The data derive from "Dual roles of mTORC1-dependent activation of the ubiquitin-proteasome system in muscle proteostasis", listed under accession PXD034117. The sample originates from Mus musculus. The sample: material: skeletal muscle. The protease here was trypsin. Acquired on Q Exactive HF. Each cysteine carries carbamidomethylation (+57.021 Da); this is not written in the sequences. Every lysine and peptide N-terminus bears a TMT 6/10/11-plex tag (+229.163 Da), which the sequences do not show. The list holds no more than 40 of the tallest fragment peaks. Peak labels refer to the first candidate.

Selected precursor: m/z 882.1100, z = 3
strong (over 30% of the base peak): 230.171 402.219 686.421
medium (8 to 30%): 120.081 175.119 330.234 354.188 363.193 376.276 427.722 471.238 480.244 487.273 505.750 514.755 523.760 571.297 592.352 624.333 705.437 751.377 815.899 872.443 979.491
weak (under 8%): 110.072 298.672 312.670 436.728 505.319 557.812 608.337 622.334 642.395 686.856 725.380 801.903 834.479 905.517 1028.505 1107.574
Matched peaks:
- 376.28: y(1) +K
- 505.32: y(2) +E
- 592.35: y(3) +S
- 705.44: y(4) +I
- 834.48: y(5) +E
- 905.52: y(6) +A
- 1107.57: y(8) +SD
- 487.27: b(2) +QE
- 624.33: b(3) +H
- 312.67: b(3)^2
- 725.38: b(4) +T
- 363.19: b(4)^2
- 872.44: b(5) +F
- 436.73: b(5)^2
- 480.24: b(6)^2 +S
- 523.76: b(7)^2 +S
- 354.19: b(4)-H2O^2
- 427.72: b(5)-H2O^2
- 471.24: b(6)-H2O^2
- 1028.51: b(7)-H2O
- 514.76: b(7)-H2O^2
- 571.30: b(8)-H2O^2
- 330.23: a(1)
- 110.07: imm. H
- 120.08: imm. F
- 230.17: whole tag
Sequence: QEHTFSSLFCASDAEISEK (99%)
Modifications: only the fixed ones
Calculated monoisotopic mass: 2643.2892 Da
Error: +7.2 ppm
Bonds covered: 13 of 18
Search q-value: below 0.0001